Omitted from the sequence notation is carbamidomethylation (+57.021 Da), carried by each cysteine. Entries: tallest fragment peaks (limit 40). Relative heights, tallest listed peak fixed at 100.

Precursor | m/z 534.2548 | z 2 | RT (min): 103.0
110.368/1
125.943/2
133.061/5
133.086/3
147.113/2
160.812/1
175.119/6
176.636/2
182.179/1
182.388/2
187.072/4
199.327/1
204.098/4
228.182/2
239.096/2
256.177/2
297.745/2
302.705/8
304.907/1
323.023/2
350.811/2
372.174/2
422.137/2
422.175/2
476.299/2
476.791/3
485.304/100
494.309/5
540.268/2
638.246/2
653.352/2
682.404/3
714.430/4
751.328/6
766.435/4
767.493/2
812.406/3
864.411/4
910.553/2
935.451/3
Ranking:
1. RWS[+79.9663]QLLAN	secure, 99%
Chemical formula: C44H71N14O15P
Mass error: -1.0 ppm
Bonds covered: 4 of 7
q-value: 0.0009
Protein's organism: Homo sapiens
Order not fixed by the main ion series: R1-Q4
Interpreted peaks:
110.368/1 [unassigned]
125.943/2 [unassigned]
133.061/5 [y1]
133.086/3 [unassigned]
147.113/2 [unassigned]
160.812/1 [unassigned]
175.119/6 [unassigned]
176.636/2 [unassigned]
182.179/1 [unassigned]
182.388/2 [unassigned]
187.072/4 [y2-NH3]
199.327/1 [unassigned]
204.098/4 [y2]
228.182/2 [unassigned]
239.096/2 [unassigned]
256.177/2 [unassigned]
297.745/2 [unassigned]
302.705/8 [unassigned]
304.907/1 [unassigned]
323.023/2 [unassigned]
350.811/2 [unassigned]
372.174/2 [unassigned]
422.137/2 [unassigned]
422.175/2 [unassigned]
476.299/2 [unassigned]
476.791/3 [unassigned]
485.304/100 [unassigned]
494.309/5 [unassigned]
540.268/2 [b4-H3PO4]
638.246/2 [b4]
653.352/2 [b5-H3PO4]
682.404/3 [unassigned]
714.430/4 [unassigned]
751.328/6 [b5]
766.435/4 [b6-H3PO4]
767.493/2 [unassigned]
812.406/3 [unassigned]
864.411/4 [b6]
910.553/2 [unassigned]
935.451/3 [b7]

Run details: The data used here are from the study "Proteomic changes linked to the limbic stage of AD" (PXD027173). Taxon: Homo sapiens. Recorded for this sample: material: brain tissue, hippocampal formation; clinical group: Alzheimer's disease (Braak stage III-IV); extract: Fe(III)-IMAC phosphopeptide enrichment. Protease used: trypsin. Spectra were recorded on Q Exactive HF using HCD fragmentation.